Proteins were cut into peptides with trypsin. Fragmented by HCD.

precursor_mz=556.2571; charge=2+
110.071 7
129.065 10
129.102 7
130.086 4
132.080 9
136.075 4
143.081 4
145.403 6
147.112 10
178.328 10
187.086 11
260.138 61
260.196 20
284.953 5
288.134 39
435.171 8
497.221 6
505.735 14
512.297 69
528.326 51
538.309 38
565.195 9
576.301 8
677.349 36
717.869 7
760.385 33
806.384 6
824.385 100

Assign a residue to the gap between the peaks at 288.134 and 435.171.
It works out to 147.037, which fits methionine (M) with oxidation (residue mass 147.035).

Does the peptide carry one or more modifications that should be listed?
Yes, as follows: oxidation on M3.

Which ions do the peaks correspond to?
- y1 +K, 147.112
- y2 +I, 260.196
- y5 +SND, 576.301
- y6 +T, 677.349
- y7 +M[Oxidation], 824.385
- y8++ +W, 505.735
- b2 +TW, 288.134
- b3 +M[Oxidation], 435.171
- y1-H2O, 129.102
- y1-NH3, 130.086
- y7-CH4SO, 760.385
- y8-NH3++, 497.221
- a2, 260.138

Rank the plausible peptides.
{"TWM[Oxidation]TSNDIK": "near certain"}